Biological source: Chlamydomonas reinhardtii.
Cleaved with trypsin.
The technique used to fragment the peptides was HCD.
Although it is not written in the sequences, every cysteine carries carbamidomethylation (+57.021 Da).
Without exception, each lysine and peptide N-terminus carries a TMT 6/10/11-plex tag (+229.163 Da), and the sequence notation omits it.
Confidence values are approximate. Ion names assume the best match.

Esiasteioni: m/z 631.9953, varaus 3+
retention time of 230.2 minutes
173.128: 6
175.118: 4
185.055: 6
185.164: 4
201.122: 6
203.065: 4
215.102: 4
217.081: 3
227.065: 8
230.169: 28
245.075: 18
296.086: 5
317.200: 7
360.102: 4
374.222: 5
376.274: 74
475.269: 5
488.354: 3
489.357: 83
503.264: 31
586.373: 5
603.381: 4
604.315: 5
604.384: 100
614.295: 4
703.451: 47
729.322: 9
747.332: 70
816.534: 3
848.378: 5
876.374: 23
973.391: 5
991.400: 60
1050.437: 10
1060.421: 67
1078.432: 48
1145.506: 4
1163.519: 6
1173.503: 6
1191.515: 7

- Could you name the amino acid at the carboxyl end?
  Lysine, symbol K.

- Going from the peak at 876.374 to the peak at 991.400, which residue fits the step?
  Gap 115.026: aspartate (D), residue mass 115.027.

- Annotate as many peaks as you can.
  y1 +K = 376.274; y2 +L = 489.357; y3 +D = 604.384; y4 +V = 703.451; y5 +L = 816.534; b1 +S = 317.200; b2 +G = 374.222; b3 +E = 503.264; b5 +ED = 747.332; b6 +E = 876.374; b7 +D = 991.400; b8 +S = 1078.432; b9 +L = 1191.515; y3-H2O = 586.373; b4-H2O = 614.295; b5-H2O = 729.322; b7-H2O = 973.391; b8-H2O = 1060.421; b9-H2O = 1173.503; a3 = 475.269; a6 = 848.378; a8 = 1050.437; a9 = 1163.519; int(SL-CO) = 173.128; int(DS-H2O) = 185.055; int(SL) = 201.122; int(DS) = 203.065; int(VD) = 215.102; int(ED-CO) = 217.081; int(ED-H2O) = 227.065; int(ED) = 245.075; int(DED) = 360.102; tag ion = 230.169

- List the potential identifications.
  SGEEDEDSLVDLK
Confidence: very high